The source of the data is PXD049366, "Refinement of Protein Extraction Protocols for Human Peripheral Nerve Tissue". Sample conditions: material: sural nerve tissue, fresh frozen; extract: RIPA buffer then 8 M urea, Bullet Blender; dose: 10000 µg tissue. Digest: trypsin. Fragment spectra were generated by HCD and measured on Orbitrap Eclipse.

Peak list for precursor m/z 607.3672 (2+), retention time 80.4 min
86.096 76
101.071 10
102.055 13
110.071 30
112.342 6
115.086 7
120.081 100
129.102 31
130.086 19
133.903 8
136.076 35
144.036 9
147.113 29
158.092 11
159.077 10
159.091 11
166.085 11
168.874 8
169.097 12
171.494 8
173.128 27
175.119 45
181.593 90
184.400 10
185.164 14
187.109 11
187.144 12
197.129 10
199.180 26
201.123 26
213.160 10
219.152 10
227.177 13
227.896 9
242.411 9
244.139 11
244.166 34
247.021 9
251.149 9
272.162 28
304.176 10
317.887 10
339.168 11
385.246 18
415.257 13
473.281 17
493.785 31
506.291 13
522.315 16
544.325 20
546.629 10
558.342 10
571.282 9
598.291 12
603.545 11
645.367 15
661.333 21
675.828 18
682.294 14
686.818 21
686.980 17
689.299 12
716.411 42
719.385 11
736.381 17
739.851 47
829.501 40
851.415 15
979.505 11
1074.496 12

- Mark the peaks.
    175.119 y1 +R
  473.281 y4 +GLQ
  544.325 y5 +A
  645.367 y6 +T
  716.411 y7 +A
  829.501 y8 +L
  159.077 b2 +SA
  272.162 b3 +I
  385.246 b4 +I
  158.092 y1-NH3
  244.166 a3
  86.096 L/I immonium
  101.071 Q immonium

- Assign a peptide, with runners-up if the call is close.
  SAIILATAGLQR
Confidence in the match: 99%

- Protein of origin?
  Porphobilinogen deaminase (HMBS, P08397), residues 184 to 195.